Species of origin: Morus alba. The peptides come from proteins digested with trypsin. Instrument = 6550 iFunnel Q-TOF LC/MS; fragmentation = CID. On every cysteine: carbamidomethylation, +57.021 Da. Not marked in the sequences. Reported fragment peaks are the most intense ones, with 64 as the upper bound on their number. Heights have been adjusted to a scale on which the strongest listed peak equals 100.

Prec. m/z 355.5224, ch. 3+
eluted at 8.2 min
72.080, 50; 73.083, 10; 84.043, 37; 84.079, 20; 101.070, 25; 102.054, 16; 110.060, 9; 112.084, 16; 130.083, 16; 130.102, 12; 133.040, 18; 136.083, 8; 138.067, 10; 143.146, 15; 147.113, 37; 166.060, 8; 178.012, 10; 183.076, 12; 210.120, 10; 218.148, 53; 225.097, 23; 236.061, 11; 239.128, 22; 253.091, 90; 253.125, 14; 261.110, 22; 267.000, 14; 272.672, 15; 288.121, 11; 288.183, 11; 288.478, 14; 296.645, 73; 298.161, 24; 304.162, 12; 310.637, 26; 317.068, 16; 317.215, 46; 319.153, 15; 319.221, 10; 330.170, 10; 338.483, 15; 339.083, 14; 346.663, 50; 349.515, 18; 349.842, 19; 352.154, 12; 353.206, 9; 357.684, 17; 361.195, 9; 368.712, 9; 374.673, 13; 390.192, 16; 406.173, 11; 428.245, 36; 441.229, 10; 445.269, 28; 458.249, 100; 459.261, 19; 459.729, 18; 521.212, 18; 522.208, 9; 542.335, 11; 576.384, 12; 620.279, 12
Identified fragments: y(1) (147.11), y(2) (218.15), y(3) (317.22), y(4) (445.27), y(5)(2+) (272.67), b(5) (521.21), b(5)(2+) (261.11), b(6) (620.28), b(7)(2+) (374.67), b(9)(2+) (459.73), y(4)-17 (428.25), parent-18(3+) (349.52), parent-17(3+) (349.84), immonium V (72.08), immonium Q-17 (84.04), immonium K-17 (84.08), immonium Q (101.07), immonium V M+1 (73.08)
Assignment: DPHGNVQVAK
Reliability: 95%
Alternative assignments: none in contention
PTMs: none
Elemental formula: C45H73N15O15
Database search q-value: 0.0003
Order not shown by the fragments: D1-N5